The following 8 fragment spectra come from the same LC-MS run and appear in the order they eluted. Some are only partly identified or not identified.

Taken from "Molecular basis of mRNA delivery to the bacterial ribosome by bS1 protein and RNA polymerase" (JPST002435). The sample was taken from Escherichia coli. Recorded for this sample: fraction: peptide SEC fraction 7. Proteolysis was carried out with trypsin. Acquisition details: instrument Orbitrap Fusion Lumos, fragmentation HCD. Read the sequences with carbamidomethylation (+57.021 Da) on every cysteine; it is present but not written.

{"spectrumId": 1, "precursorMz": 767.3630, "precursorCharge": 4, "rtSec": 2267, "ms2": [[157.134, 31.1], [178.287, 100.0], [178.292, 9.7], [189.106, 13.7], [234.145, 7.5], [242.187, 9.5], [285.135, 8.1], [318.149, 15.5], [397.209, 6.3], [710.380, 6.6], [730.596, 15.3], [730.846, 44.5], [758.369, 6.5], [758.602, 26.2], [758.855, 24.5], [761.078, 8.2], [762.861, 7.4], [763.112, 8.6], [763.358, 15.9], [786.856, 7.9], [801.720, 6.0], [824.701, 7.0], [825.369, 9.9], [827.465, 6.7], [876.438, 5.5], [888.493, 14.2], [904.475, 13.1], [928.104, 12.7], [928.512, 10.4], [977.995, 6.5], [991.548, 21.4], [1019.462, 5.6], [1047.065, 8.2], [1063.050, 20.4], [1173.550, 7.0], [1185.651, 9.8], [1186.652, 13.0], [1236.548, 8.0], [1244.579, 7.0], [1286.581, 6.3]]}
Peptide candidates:
1) FHN[-17.0265]GNLPLHENGMQIHAYNGDEVVYSK - 20%
2) FHNGN[-17.0265]LPLHENGMQIHAYNGDEVVYSK - 15%
Measured neutral mass: 3065.423 Da
Fragment annotation, assuming the first: y2 (234.145); b2 (285.135); y3 (397.209); y26++++ (730.596); y26++++ isotope (730.846); parent-H2O++++ (762.861); parent-NH3++++ (763.112); b7 (763.358); b14++ (786.856); b22+++ (824.701); b8 (876.438); y25+++ (928.104); y10 (1173.550); b22++ (1236.548); y11 (1244.579)

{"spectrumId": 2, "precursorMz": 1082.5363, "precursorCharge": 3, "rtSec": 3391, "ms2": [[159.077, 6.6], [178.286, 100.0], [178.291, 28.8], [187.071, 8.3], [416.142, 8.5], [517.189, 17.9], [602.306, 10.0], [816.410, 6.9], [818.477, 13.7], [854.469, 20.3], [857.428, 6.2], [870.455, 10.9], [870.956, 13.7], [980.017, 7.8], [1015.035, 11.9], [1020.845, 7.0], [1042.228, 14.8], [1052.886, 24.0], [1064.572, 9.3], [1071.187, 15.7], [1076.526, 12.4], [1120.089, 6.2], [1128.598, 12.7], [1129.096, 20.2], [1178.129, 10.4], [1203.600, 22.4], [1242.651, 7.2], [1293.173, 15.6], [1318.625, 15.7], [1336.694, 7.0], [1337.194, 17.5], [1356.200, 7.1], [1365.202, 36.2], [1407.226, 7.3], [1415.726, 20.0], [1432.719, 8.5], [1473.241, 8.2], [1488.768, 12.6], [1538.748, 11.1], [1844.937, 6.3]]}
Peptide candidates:
1) DANDTGSTEVQVALLTAQIN[+0.9840]HLQGHFAEHK - 90%
Mods: deamidation on N20
Error: +3.8 ppm
From protein: Small ribosomal subunit protein uS15 (rpsO, Q8X9M2)
Measured neutral mass: 3244.587 Da
Fragment annotation: a2 (159.077); b2 (187.071); b4 (416.142); b5 (517.189); y10++ (602.306); y15-H2O++ (857.428); y18++ (1015.035); y19++ (1064.572); parent-H2O+++ (1076.526); y20-NH3++ (1120.089); y20++ (1128.598); y20++ isotope (1129.096); y21++ (1178.129); y10 (1203.600); y22++ (1242.651); y23++ (1293.173); y11 (1318.625); y24++ (1336.694); y24++ isotope (1337.194); y25-H2O++ (1356.200); y25++ (1365.202); y26-NH3++ (1407.226); y26++ (1415.726); y27++ (1473.241); y16 (1844.937)

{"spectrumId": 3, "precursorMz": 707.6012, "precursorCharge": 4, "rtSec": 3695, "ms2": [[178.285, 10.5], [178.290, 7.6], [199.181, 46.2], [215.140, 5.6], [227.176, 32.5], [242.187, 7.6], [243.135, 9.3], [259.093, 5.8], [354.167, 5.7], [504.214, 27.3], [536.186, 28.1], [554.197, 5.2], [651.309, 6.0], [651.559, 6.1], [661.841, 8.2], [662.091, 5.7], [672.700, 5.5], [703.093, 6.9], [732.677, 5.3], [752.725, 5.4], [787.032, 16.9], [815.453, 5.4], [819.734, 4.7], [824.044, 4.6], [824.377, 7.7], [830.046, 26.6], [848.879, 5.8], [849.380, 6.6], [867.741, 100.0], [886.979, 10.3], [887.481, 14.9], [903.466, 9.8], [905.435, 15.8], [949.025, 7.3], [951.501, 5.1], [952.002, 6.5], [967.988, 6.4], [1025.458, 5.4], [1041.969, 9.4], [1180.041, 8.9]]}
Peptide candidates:
1) LLLEYLEEKYEEHLYERDE[+14.0157]GDK - 10%
2) LLLEYLEEKYEEHLYE[+14.0157]RDEGDK - 10%
3) LLLEYLEEKYEEHLYER[+14.0157]DEGDK - 5%
Measured neutral mass: 2826.376 Da
Fragment annotation, assuming the first: a2 (199.181); LE-CO internal (215.140); b2 (227.176); LE internal (243.135); EE internal (259.093); parent-H2O++++ (703.093); y17+++ (732.677); y18+++ (787.032); y19+++ (830.046); y13++ (848.879); y13++ isotope (849.380); y20+++ (867.741); y21+++ (905.435); y8 (1025.458); y16++ (1041.969); y18++ (1180.041)

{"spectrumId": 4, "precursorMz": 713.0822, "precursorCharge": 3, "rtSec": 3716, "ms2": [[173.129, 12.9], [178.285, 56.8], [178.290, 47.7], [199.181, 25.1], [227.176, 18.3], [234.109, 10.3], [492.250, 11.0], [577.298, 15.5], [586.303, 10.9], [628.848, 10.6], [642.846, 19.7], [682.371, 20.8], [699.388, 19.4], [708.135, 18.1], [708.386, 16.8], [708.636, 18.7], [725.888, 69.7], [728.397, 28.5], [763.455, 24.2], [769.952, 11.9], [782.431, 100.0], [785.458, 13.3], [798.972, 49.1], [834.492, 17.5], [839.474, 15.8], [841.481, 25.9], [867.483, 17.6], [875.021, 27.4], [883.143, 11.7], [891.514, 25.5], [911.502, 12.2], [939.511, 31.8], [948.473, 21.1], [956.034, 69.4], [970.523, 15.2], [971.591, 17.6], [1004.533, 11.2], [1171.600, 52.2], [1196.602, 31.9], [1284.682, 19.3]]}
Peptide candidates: no confident match
Measured neutral mass: 2136.225 Da

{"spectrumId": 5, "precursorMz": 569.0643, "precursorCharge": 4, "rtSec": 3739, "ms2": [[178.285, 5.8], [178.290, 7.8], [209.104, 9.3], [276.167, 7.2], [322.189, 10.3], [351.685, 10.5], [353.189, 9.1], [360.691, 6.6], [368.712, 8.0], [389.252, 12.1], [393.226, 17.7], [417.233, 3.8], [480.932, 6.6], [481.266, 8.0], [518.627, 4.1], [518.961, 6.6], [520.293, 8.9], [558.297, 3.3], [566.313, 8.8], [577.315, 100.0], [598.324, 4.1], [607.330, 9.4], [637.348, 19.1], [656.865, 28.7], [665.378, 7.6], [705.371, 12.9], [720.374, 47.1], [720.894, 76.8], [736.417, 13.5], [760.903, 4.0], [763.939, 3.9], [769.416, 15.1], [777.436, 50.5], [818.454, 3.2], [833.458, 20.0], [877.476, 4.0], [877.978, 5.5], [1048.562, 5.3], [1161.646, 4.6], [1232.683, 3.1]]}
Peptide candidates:
1) AHLAPFVPGHSVVQIE[+14.0157]GMLTR - 90%
Mods: methylation on E16
Error: +5.7 ppm
From protein: Glycine dehydrogenase (decarboxylating) (gcvP, Q8XD33)
Measured neutral mass: 2272.228 Da
Fragment annotation: b2 (209.104); y2 (276.167); b3 (322.189); y6-H2O++ (351.685); y6++ (360.691); b7++ (368.712); y3 (389.252); b4 (393.226); b14+++ (480.932); y8++ (481.266); b15+++ (518.627); b15+++ isotope (518.961); y4 (520.293); b16+++ (566.313); y5 (577.315); b12-H2O++ (598.324); b12++ (607.330); b6 (637.348); b13++ (656.865); y6 (720.374); b14++ (720.894); b7 (736.417); y14-NH3++ (760.903); y14++ (769.416); b15++ (777.436); b17++ (877.476); b17++ isotope (877.978)

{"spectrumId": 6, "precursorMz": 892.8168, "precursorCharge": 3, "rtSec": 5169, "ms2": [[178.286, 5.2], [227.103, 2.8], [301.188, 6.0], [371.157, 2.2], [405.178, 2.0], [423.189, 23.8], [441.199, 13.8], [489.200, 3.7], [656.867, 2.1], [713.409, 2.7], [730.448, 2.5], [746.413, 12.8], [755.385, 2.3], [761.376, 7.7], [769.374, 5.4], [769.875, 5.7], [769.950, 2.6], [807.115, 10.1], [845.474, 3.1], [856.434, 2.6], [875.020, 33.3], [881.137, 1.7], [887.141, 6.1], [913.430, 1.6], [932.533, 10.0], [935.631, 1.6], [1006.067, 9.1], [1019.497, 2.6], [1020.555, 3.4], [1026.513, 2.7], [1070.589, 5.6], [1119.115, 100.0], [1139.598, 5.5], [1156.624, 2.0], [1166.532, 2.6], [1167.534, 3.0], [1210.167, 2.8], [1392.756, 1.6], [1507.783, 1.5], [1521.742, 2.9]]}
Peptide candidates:
1) ILGLKPTVIFADQIM[+15.9949]YTGFAYAAR picked at isotope +1 - 60%
Measured neutral mass: 2675.429 Da (M+1 peak)
Fragment annotation: y7 (755.385); y8 (856.434); b9 (935.631); y9 (1019.497); y10 (1166.532); y10 isotope (1167.534)

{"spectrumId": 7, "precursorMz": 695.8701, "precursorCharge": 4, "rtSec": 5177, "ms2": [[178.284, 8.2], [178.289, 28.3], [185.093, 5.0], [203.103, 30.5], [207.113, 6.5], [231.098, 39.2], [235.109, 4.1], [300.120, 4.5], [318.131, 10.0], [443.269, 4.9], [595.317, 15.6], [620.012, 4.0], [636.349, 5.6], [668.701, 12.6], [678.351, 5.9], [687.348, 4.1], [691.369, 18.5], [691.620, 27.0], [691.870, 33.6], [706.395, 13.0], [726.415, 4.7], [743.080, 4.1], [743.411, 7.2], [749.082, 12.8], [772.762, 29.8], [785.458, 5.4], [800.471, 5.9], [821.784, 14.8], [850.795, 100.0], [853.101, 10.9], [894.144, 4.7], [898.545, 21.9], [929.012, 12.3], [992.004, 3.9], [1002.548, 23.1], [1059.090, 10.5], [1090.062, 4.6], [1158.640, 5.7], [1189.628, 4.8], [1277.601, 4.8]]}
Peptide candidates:
1) TESFAQLFE[+14.0157]ESLKEIETRPGSIVR - 10%
2) TESFAQLFEE[+14.0157]SLKEIETRPGSIVR - 10%
3) TESFAQLFEESLKE[+14.0157]IETRPGSIVR - 10%
4) TESFAQLFEESLKEIE[+14.0157]TRPGSIVR - 10%
Measured neutral mass: 2779.451 Da
Fragment annotation, assuming the first: a2 (203.103); SF-CO internal (207.113); b2 (231.098); SF internal (235.109); b3-H2O (300.120); b3 (318.131); y8++ (443.269); y17+++ (668.701); parent-H2O++++ (691.369); parent-NH3++++ (691.620); parent-NH3++++ isotope (691.870); y18+++ (706.395); y19+++ (749.082); y20+++ (772.762); y21+++ (821.784); y22+++ (850.795); y16++ (929.012); y17++ (1002.548); y18++ (1059.090); y20++ (1158.640)

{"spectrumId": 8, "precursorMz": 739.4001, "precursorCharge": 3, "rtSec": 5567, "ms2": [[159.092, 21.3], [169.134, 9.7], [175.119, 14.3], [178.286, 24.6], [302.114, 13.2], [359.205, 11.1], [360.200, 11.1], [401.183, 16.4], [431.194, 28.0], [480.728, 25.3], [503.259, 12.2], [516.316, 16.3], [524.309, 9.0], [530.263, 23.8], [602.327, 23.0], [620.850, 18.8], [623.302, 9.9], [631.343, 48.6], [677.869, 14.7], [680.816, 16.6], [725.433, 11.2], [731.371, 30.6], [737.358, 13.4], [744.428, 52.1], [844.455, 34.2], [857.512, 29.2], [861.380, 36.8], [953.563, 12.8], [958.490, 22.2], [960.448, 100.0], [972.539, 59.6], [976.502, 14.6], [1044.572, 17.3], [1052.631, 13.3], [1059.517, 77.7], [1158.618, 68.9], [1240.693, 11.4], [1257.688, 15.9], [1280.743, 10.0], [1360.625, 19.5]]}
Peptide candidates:
1) IFTE[+14.0157]DGVSIPVTVIEVE[+14.0157]ANR - 25%
2) IFTED[+14.0157]GVSIPVTVIEVE[+14.0157]ANR - 10%
Measured neutral mass: 2215.178 Da
Fragment annotation, assuming the first: y1 (175.119); y3 (360.200); y4 (503.259); y5 (602.327); y11++ (620.850); y6 (731.371); y7 (844.455); b9-H2O (958.490); b9 (976.502); y9 (1044.572); y11 (1240.693)